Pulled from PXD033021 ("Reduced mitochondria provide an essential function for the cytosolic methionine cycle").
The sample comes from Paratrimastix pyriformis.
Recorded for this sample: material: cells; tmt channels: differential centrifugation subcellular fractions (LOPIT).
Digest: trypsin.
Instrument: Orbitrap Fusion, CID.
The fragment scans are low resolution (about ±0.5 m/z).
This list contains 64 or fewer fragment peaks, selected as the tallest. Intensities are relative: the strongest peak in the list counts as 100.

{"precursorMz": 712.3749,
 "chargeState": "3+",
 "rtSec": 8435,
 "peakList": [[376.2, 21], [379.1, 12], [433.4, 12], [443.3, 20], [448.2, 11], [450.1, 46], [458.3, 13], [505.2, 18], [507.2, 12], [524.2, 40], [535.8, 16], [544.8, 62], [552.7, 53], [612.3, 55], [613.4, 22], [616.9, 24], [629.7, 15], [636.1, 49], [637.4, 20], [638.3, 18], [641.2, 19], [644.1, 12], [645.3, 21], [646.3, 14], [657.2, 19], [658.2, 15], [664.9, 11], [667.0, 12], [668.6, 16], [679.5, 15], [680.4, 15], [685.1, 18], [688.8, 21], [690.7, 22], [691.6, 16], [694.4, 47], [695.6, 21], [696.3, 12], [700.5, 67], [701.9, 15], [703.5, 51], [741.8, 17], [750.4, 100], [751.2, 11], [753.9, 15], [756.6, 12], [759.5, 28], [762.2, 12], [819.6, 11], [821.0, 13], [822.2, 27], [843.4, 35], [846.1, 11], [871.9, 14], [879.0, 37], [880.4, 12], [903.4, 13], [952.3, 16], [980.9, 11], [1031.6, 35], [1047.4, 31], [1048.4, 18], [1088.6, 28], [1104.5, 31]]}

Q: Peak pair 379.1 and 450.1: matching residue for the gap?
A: The gap equals 71.0 and corresponds to alanine (A), which has a residue mass of 71.0.

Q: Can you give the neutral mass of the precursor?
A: First m/z − 1.00728, then × 3: 2134.103 Da.

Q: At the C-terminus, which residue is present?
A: Arginine (R).

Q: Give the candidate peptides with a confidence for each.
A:
1. [TMT6plex]-VALVFSGQGPQWWAM[Oxidation]GR: very strong, 99%

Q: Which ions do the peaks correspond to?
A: y(3) 379.1 | y(4) 450.1 | y(8)^2+ 524.2 | b(9)^2+ 544.8 | y(9)^2+ 552.7 | b(4) 612.3 | b(4) M+1 613.4 | y(10)^2+ 616.9 | y(5) 636.1 | y(11)^2+ 645.3 | y(12)^2+ 688.8 | b(12)^2+ 750.4 | b(5) 759.5 | y(6) 822.2 | b(13)^2+ 843.4 | b(14)^2+ 879.0 | b(7) 903.4 | b(16)^2+ 980.9 | b(8) 1031.6 | y(8) 1047.4 | y(8) M+1 1048.4 | b(9) 1088.6 | y(9) 1104.5

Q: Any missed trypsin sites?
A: Count: 0.

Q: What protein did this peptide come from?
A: Highly reducing polyketide synthase sdnO (PAPYR_8743, A0ABQ8UFG9), residues 601 to 617.

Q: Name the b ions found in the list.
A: b4, b5, b7, b8, b9, b12, b13, b14 and b16.

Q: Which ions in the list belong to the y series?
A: y3, y4, y5, y6, y8, y9, y10, y11 and y12.